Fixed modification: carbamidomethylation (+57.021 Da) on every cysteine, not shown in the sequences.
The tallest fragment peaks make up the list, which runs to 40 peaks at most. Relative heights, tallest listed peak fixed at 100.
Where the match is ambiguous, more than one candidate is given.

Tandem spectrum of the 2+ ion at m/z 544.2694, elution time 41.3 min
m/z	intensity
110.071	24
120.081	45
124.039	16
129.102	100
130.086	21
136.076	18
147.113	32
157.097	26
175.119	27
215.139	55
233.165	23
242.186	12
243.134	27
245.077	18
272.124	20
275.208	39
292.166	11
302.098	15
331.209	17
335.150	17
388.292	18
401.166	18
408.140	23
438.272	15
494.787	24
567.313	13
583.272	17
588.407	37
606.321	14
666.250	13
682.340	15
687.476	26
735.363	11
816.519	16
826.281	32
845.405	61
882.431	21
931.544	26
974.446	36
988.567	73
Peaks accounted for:
- 129.10: y1-18
- 130.09: y1-17
- 136.08: Y immonium
- 147.11: y1
- 215.14: a2
- 243.13: b2
- 275.21: y2
- 408.14: internal-EYD
- 438.27: y3
- 567.31: y4
- 682.34: y5
- 845.41: y6
- 974.45: y7
Likeliest peptide: IEYDEYKK [high]
Modifications: none
Protein: 4-hydroxy-3-methylbut-2-enyl diphosphate reductase (ispH, A0A857DK34)
Location: 449-456
Measured neutral mass: 1086.524 Da
Termini: one end was not made by the enzyme
Order taken from the database: none

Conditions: Organism of origin: Dehalobacter restrictus. enzyme=trypsin. Setup: Orbitrap Exploris 480, HCD.